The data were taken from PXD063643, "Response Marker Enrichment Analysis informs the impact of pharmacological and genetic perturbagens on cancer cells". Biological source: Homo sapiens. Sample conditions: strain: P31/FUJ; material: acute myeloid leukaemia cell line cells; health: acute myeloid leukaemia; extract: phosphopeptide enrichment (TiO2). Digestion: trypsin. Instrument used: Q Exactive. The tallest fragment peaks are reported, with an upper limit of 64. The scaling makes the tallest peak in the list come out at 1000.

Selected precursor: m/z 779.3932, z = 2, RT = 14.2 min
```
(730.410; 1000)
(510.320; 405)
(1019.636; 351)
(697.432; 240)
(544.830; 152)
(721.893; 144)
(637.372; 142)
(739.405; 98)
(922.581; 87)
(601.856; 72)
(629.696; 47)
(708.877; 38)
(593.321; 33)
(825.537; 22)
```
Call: ADANS(ph)PPKPLSKPR
Estimated confidence: 0.99
Modified residues: phosphorylation on S5
Chemical formula: C64H109N20O23P
Matched intensity: 87%
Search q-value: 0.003
Source protein: DNA (cytosine-5)-methyltransferase 1 (DNMT1, P26358)
Taxon: Homo sapiens
Observed mass: 1556.772 Da
Ions assigned: y9^2+ = 510.320 | y10-98^2+ = 544.830 | y11-98^2+ = 601.856 | y12-98^2+ = 637.372 | y6 = 697.432 | prec-98^2+ = 730.410 | y7 = 825.537 | y8 = 922.581 | y9 = 1019.636